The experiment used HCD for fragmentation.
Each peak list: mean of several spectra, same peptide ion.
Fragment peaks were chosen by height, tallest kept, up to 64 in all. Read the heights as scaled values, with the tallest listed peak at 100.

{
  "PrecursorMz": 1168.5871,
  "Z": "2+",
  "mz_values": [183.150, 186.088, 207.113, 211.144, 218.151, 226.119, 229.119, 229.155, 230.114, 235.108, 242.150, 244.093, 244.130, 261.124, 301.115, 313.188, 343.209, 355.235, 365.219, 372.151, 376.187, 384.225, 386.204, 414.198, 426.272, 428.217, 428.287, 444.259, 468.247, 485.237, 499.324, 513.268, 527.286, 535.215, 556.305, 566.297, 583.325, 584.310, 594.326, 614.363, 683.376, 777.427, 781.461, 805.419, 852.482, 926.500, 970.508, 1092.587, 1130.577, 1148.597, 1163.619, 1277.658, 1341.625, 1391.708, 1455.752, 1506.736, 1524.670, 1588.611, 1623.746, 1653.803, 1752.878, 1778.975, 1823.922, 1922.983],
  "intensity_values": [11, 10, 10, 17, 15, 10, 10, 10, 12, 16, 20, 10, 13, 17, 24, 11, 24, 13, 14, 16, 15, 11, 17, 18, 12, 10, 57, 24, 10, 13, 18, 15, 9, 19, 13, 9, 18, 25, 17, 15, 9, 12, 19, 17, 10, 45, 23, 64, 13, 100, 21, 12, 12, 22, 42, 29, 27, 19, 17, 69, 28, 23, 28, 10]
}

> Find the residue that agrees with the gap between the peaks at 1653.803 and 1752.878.
The spacing of 99.075 matches valine (V), whose residue mass is 99.068.

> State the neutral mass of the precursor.
2335.160 Da, calculated as (m/z − 1.00728) × 2.

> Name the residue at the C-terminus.
That is arginine (R).

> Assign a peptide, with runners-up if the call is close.
AEGGVVAVFDNNAPAFYAVTPAR [high, 99%]

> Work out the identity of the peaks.
a3 (230.114), EGG internal (244.093), GGVV internal (313.188), y3 (343.209), a5 (386.204), b5 (414.198), y4 (444.259), b6 (513.268), a7 (556.305), b7-H2O (566.297), b7 (584.310), y6 (614.363), b8 (683.376), y7 (777.427), y10 (1092.587), y11 (1163.619), y12 (1277.658), y13 (1391.708), y14 (1506.736), y15 (1653.803), y16 (1752.878), y17 (1823.922), y18 (1922.983)